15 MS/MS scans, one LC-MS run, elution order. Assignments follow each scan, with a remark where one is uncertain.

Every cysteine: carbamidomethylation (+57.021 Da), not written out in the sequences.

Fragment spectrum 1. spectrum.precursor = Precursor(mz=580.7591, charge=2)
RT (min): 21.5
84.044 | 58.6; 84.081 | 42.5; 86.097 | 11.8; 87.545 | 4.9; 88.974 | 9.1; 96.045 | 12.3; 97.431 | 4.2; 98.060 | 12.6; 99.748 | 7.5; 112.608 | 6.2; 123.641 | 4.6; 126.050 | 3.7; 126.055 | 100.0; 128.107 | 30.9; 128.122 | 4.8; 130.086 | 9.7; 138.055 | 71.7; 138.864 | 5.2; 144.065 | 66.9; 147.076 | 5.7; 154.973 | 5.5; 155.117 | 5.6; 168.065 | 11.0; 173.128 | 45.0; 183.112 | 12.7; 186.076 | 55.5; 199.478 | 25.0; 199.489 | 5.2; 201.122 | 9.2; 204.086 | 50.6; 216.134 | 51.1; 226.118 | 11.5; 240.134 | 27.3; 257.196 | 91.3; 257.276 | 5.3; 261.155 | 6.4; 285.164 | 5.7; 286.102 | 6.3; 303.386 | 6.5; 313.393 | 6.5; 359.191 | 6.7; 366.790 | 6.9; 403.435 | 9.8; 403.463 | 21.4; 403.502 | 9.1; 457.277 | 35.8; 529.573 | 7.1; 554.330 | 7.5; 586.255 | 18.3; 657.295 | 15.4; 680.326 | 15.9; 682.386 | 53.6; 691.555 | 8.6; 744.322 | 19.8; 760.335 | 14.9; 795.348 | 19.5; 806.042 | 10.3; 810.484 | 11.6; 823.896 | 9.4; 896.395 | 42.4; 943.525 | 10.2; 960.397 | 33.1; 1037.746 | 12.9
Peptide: VTTDSAYM(+15.99)EK (prob. 90%)
Precursor mass error: -2.6 ppm
Protein: Pyruvate kinase (A0A3Q0KH21)
Position in protein: 154-163
Matched peaks:
Imm-E-H2O: 84.044
a2: 173.128
Imm-K-NH3: 84.081
y8-CH4SO: 896.395
y8: 960.397
y6: 744.322
y7-CH4SO: 795.348
y4: 586.255
y6-CH4SO: 680.326
y5: 657.295
b2-H2O: 183.112
y1-NH3: 130.086
b2: 201.122
y3-CH4SO: 359.191

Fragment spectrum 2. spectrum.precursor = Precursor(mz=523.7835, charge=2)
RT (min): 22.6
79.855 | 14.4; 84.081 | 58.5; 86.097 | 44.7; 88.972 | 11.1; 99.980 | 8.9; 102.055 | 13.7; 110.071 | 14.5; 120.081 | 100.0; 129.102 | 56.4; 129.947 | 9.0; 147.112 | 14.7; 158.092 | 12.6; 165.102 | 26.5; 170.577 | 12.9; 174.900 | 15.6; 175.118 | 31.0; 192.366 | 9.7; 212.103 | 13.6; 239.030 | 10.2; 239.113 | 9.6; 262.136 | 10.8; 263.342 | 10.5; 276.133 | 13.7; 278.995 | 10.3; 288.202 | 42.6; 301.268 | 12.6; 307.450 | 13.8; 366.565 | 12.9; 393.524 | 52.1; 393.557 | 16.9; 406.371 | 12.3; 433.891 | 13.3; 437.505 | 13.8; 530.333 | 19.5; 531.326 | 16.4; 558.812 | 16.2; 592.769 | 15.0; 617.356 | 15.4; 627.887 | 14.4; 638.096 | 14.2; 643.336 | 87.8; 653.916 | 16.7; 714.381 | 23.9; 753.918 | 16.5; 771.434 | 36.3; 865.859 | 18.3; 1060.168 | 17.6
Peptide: FQKPNVADK (prob. 98%)
Precursor mass error: -3.1 ppm
Matched peaks:
Imm-F: 120.081
y6: 643.336
Imm-K-NH3: 84.081
y1-H2O: 129.102
y7: 771.434
b6: 714.381
y1: 147.112
b2: 276.133
y2: 262.136

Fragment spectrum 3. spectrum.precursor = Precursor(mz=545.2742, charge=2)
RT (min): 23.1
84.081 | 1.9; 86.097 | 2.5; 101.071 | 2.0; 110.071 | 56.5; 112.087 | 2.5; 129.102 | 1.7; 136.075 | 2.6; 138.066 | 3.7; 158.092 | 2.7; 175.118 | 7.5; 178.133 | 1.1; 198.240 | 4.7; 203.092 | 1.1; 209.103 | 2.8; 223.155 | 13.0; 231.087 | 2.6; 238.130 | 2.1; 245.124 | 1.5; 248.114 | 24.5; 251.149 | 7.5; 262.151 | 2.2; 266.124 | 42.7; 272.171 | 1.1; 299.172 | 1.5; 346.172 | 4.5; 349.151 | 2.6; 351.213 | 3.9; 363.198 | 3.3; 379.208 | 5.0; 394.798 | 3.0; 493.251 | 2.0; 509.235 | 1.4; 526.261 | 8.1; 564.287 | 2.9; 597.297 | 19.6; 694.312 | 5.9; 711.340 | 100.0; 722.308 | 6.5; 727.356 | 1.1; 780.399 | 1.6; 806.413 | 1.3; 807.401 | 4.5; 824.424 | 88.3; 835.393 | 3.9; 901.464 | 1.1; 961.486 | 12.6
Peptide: GAHLNAYTSR (prob. 99%)
Precursor mass error: -2.3 ppm
Protein: Mitochondrial-processing peptidase subunit beta (A0A3Q0KC72)
Position in protein: 110-119
Matched peaks:
y6: 711.340
y7: 824.424
Imm-H: 110.071
b3: 266.124
b3-H2O: 248.114
y5: 597.297
internal HL-CO: 223.155
y8: 961.486
y4: 526.261
internal HL: 251.149
y1: 175.118
y6-NH3: 694.312
b4: 379.208
y3-NH3: 346.172
y7-NH3: 807.401
a4: 351.213
y3: 363.198
b6: 564.287
internal AH: 209.103
y1-NH3: 158.092
internal NAY: 349.151
Imm-Y: 136.075
Imm-L/I: 86.097
Imm-R-NH3: 112.087
y2: 262.151
a3: 238.130
b5: 493.251
a2: 101.071
internal LNA: 299.172
y2-NH3: 245.124
y4-NH3: 509.235
y7-H2O: 806.413
b7: 727.356

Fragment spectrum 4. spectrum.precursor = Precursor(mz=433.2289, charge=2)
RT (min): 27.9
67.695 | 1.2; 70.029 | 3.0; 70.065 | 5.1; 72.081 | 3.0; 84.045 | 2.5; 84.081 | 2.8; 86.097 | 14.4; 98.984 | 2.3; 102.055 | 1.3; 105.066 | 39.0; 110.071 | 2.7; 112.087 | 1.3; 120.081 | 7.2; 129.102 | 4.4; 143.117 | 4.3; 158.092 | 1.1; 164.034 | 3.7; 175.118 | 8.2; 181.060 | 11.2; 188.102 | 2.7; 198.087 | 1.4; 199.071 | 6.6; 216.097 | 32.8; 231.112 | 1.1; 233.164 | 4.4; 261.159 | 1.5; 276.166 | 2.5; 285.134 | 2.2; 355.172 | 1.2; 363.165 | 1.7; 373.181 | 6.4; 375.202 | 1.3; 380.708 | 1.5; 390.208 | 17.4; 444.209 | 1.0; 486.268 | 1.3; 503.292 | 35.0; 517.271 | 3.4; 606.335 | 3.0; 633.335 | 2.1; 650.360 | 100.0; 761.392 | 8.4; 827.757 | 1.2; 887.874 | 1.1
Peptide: SQFINTR (prob. 99%)
Precursor mass error: -2.4 ppm
Matched peaks:
y5: 650.360
y4: 503.292
b2: 216.097
y3: 390.208
Imm-L/I: 86.097
y6-NH3: 761.392
y1: 175.118
Imm-F: 120.081
b2-NH3: 199.071
y3-NH3: 373.181
internal FI-CO: 233.164
a2: 188.102
Imm-Q-NH3: 84.045
y2: 276.166
y5-NH3: 633.335
b3: 363.165
internal FI: 261.159
y6-H2O^2+: 380.708
b2-H2O: 198.087
y4-NH3: 486.268
internal FIN: 375.202
Imm-R-NH3: 112.087
y1-NH3: 158.092

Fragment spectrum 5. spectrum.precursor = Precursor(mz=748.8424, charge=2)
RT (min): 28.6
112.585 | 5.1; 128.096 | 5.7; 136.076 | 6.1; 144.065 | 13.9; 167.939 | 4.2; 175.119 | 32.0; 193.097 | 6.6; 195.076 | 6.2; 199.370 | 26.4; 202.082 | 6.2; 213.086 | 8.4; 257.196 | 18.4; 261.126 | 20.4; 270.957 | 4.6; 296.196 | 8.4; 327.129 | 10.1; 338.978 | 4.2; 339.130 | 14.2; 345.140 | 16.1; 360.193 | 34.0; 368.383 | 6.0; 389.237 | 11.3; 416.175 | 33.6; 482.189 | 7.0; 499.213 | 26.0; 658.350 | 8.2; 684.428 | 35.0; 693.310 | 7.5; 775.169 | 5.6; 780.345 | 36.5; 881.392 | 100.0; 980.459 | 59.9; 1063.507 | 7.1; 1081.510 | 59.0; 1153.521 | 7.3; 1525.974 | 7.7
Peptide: (+42.01)-TSNATVTSNSTTDR (prob. 99%)
Precursor mass error: -3.2 ppm
Protein: Serine/threonine-protein phosphatase (A0A3Q0KL25)
Position in protein: 2-15
Matched peaks:
y8: 881.392
y9: 980.459
y10: 1081.510
y7: 780.345
b4: 416.175
y1: 175.119
b5-H2O: 499.213
b3: 345.140
b1: 144.065
b3-H2O: 327.129
b2-H2O: 213.086
y6: 693.310
y10-H2O: 1063.507
internal SN: 202.082

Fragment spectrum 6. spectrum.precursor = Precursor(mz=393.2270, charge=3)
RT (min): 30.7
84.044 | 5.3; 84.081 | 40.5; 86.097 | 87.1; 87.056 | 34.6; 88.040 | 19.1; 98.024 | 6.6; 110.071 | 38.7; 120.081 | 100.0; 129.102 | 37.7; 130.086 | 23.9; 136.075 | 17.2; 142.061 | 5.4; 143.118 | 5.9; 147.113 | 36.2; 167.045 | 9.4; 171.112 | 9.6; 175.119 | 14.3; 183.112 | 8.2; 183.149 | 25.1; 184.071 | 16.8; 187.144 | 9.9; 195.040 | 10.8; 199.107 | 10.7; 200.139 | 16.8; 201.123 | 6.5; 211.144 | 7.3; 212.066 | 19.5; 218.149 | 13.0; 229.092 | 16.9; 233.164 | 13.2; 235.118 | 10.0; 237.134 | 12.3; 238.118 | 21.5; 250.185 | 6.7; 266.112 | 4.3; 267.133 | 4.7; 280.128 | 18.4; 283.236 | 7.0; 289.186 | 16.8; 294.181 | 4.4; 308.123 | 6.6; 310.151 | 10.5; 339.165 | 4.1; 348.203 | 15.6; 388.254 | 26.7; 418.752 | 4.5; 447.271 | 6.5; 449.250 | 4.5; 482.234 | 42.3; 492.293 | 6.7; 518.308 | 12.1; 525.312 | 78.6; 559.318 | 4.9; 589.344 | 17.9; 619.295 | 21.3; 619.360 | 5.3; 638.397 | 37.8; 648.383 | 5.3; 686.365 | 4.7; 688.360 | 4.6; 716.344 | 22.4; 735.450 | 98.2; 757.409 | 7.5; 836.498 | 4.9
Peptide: NNITPLHVAAK (prob. 99%)
Precursor mass error: -2.0 ppm
Matched peaks:
y7: 735.450
Imm-L/I: 86.097
y5: 525.312
Imm-K-NH3: 84.081
Imm-H: 110.071
y6: 638.397
y1-H2O: 129.102
y1: 147.113
a1: 87.056
y4: 388.254
internal PL-CO: 183.149
y1-NH3: 130.086
b2-NH3: 212.066
internal PLHVAA: 589.344
b2: 229.092
y2-H2O: 200.139
y3: 289.186
internal PLH: 348.203
y2: 218.149
internal HV: 237.134
internal PLHVA: 518.308
internal TP: 199.107
internal VA: 171.112
internal PL: 211.144
internal PLHV: 447.271
y2-NH3: 201.123
internal VA-CO: 143.118
y8: 836.498
internal TPLH: 449.250
y8^2+: 418.752

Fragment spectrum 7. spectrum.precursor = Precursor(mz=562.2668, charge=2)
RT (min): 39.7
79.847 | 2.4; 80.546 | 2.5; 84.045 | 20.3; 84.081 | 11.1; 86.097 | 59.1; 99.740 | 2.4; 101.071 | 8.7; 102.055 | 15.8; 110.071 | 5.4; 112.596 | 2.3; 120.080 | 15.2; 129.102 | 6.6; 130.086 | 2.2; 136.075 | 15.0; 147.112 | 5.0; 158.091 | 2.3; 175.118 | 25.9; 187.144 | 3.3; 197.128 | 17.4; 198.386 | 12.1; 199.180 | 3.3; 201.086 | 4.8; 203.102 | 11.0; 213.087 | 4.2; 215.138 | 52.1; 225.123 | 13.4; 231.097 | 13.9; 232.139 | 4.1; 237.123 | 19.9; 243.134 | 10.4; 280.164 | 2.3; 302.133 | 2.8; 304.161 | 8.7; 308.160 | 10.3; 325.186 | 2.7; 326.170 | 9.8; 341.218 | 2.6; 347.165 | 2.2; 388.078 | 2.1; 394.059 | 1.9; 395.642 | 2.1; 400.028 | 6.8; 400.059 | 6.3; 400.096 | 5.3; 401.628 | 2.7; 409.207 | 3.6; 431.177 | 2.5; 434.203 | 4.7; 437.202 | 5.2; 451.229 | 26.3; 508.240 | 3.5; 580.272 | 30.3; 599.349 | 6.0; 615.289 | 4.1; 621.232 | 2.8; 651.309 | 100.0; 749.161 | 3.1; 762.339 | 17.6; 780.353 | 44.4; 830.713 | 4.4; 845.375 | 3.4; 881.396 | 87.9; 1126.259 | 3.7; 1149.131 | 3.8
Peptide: ELTEAEFER (prob. 99%)
Precursor mass error: -0.2 ppm
Protein: arginine--tRNA ligase (A0A3Q0KM63)
Position in protein: 288-296
Matched peaks:
y5: 651.309
y7: 881.396
Imm-L/I: 86.097
a2: 215.138
y6: 780.353
y4: 580.272
y3: 451.229
y1: 175.118
Imm-E-H2O: 84.045
y6-H2O: 762.339
a1: 102.055
Imm-F: 120.080
internal TE: 231.097
b2-H2O: 225.123
internal TE-CO: 203.102
b2: 243.134
b3-H2O: 326.170
y2: 304.161
internal EA: 201.086
y3-NH3: 434.203
internal TE-H2O: 213.087
internal TEA: 302.133
internal TEAE: 431.177
y1-NH3: 158.091

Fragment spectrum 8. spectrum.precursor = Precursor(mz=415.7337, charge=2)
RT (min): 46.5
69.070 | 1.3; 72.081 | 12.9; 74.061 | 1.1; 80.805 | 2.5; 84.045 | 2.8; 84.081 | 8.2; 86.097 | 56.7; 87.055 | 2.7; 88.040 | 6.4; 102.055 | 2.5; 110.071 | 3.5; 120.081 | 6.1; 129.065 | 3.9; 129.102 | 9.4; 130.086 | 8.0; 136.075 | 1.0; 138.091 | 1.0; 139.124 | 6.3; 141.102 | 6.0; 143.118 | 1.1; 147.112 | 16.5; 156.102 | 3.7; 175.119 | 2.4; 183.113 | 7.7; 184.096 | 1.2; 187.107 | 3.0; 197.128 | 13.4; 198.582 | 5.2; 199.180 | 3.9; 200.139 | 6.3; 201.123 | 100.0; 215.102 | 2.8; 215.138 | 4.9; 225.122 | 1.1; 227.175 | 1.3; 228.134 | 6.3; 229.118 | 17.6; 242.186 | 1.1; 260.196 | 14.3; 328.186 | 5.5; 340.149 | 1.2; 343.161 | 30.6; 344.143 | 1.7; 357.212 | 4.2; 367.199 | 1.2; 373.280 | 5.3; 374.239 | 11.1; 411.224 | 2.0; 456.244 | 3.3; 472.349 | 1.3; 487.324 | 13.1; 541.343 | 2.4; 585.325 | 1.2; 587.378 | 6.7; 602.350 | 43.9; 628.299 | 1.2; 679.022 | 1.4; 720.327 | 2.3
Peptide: DLDINIK (prob. 99%)
Precursor mass error: -2.0 ppm
Protein: type I protein arginine methyltransferase (PRMT1, Q4PLC2)
Position in protein: 334-340
Matched peaks:
a2: 201.123
Imm-L/I: 86.097
y5: 602.350
internal DIN: 343.161
b2: 229.118
y1: 147.112
y2: 260.196
y4: 487.324
y3: 374.239
y1-H2O: 129.102
Imm-K-NH3: 84.081
y1-NH3: 130.086
a1: 88.040
internal IN-CO: 200.139
internal IN: 228.134
y3-NH3: 357.212
internal LDIN: 456.244
Imm-N: 87.055
b3: 344.143
y5-NH3: 585.325
y2-H2O: 242.186

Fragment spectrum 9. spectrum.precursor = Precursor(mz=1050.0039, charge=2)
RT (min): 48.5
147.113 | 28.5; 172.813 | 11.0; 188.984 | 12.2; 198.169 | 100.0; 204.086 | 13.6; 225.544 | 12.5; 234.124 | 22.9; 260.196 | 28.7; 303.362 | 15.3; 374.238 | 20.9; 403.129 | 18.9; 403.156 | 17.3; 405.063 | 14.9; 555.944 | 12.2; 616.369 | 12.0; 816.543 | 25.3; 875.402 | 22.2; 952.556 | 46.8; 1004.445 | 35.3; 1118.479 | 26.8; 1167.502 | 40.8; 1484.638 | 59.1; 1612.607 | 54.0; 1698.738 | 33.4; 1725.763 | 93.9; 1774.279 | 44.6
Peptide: NFDENRVEYTGGTLENLK (prob. 90%)
Precursor mass error: -1.6 ppm
Matched peaks:
b15: 1725.763
b9: 1167.502
b8: 1004.445
y2: 260.196
y1: 147.113
a2: 234.124
b7: 875.402
y3: 374.238
y5: 616.369

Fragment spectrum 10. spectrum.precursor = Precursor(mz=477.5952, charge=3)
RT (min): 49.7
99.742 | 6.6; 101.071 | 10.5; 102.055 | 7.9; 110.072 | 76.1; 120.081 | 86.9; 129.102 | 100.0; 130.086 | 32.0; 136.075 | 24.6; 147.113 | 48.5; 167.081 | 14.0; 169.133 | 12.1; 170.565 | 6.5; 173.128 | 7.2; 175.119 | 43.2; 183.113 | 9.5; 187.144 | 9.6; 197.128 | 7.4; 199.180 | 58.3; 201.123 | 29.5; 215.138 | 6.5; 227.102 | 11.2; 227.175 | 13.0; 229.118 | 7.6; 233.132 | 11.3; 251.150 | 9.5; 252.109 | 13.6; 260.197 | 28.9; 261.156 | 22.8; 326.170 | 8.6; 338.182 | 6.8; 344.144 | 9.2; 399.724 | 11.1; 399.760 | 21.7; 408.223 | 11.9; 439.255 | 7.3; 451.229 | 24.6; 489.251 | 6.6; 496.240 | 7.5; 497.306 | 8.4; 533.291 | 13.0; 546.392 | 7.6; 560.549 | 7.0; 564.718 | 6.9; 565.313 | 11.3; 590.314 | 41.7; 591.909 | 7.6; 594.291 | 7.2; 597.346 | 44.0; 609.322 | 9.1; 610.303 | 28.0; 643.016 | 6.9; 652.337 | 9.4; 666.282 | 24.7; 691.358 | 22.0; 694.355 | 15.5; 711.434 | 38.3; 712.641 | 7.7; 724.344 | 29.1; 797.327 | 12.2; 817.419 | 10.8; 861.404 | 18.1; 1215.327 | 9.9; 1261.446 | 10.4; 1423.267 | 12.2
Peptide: IPEVSTITGASDIK (prob. 90%)
Precursor mass error: -1.9 ppm
Protein: Dynactin subunit 1 (A0A3Q0KPL2)
Position in protein: 252-265
Matched peaks:
y1-H2O: 129.102
y1: 147.113
y6: 590.314
y1-NH3: 130.086
y2: 260.197
y7: 691.358
y5: 533.291
b6-H2O: 609.322
Imm-E: 102.055
b4: 439.255
Probably mixed in: ILDDIHNAMFNK [z=3] - b2 227.175, y2 261.156, y3 408.223, y5 610.303, y6 724.344, y7 861.404

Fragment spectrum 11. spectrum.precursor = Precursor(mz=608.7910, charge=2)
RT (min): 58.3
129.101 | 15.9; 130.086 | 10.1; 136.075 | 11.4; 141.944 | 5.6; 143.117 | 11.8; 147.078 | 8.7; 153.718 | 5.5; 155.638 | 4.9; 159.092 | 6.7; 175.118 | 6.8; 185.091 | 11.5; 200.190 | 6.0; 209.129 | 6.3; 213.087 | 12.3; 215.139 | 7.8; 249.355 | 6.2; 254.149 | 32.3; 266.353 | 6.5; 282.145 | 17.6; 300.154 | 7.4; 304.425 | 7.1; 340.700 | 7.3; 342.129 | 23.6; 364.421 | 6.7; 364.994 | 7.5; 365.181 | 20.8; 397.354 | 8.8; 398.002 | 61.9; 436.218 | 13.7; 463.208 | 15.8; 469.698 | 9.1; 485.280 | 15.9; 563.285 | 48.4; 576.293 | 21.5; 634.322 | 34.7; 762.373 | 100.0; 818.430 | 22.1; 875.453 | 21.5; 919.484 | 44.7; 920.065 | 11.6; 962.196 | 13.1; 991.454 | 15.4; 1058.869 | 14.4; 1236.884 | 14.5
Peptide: DPEIWLAGCR (prob. 99%)
Precursor mass error: -2.6 ppm
Protein: Sulfotransfer_1 domain-containing protein (A0A5K4FC95)
Position in protein: 57-66
Matched peaks:
y6: 762.373
b3: 342.129
y5: 576.293
y7: 875.453
y4: 463.208
b2: 213.087
a2: 185.091
y1: 175.118
Imm-W: 159.092

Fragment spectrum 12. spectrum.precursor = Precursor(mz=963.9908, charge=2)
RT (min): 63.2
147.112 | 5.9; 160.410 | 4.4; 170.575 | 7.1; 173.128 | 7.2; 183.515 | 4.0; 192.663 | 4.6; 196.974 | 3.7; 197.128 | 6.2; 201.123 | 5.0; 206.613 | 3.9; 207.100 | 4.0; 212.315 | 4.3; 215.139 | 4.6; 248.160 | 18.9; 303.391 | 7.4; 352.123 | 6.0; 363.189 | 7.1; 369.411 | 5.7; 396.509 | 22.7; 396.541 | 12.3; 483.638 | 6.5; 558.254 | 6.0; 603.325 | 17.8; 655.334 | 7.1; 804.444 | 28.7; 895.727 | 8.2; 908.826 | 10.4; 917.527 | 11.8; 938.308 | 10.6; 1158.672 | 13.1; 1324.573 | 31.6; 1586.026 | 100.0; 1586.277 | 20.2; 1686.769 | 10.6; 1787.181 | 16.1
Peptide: (-17.03)-QDDKNNALQLTLNLDTK (prob. 90%)
Precursor mass error: -1.2 ppm
Protein: Dolichyl-diphosphooligosaccharide--protein glycosyltransferase subunit 2 (G4LWX4)
Position in protein: 355-371
Matched peaks:
y7: 804.444
y2: 248.160
y10: 1158.672
y8: 917.527
y3: 363.189
y1: 147.112

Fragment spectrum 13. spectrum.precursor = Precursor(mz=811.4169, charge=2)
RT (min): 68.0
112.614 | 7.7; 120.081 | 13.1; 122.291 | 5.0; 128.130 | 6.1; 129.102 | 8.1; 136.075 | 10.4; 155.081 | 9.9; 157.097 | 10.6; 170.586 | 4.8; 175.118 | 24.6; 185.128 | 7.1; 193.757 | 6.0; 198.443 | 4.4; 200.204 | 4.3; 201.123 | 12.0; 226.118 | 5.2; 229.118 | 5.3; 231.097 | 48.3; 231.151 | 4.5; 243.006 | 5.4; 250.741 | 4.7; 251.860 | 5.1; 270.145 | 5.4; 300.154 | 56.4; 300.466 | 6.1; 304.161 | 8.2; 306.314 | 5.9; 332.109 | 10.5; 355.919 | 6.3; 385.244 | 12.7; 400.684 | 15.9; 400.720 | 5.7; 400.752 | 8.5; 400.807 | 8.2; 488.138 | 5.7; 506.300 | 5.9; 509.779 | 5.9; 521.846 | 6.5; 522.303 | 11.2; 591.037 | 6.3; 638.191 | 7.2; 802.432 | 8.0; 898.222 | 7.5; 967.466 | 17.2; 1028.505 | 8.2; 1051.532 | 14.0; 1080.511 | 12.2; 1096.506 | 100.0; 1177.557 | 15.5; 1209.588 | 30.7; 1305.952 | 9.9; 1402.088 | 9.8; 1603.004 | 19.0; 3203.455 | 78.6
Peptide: LADLIEMNAEYIAR (prob. 99%)
Precursor mass error: +0.7 ppm
Matched peaks:
y9: 1096.506
b3: 300.154
y10: 1209.588
y1: 175.118
y8: 967.466
y4: 522.303
Imm-Y: 136.075
b2: 185.128

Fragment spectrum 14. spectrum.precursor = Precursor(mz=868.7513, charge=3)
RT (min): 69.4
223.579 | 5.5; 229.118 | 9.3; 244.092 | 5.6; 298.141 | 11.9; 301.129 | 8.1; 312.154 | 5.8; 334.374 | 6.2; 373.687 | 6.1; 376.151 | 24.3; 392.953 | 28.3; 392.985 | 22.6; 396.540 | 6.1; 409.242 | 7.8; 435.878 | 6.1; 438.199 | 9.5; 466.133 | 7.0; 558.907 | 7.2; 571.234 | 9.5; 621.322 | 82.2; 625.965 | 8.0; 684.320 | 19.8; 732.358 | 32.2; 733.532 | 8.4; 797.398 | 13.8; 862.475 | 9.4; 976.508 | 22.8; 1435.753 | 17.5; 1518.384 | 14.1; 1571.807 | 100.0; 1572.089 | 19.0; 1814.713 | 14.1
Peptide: LDSPEAAILDCNESLNLQPDYVK (prob. 90%)
Precursor mass error: -4.0 ppm
Protein: Putative tetratricopeptide protein (G4VA50)
Position in protein: 120-142
Matched peaks:
y5: 621.322
y6-NH3: 732.358
internal PDY: 376.151
y8: 976.508
b7: 684.320
b8: 797.398
b3-H2O: 298.141
y7: 862.475
b2: 229.118
y3: 409.242

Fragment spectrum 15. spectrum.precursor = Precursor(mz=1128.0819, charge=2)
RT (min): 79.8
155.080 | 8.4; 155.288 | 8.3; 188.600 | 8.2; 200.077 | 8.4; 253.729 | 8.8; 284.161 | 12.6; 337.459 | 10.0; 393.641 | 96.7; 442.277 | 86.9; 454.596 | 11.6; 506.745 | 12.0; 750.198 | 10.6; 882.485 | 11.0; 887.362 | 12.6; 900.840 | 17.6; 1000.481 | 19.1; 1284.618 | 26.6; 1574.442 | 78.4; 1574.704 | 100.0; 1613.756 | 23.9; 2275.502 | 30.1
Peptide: STLLNLESIVANAENEDPAVR (prob. 60%)
Matched peaks:
y4: 442.277
y12: 1284.618
y15: 1613.756
y9: 1000.481
b3-H2O: 284.161

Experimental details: Sample species: Schistosoma mansoni. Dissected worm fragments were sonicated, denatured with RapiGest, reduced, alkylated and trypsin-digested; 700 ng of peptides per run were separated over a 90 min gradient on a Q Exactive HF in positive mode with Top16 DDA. Conditions of this sample: material: esophageal fragment of adult worm; time: adult, 45 days after mouse infection. Digest: trypsin. Run on Q Exactive HF.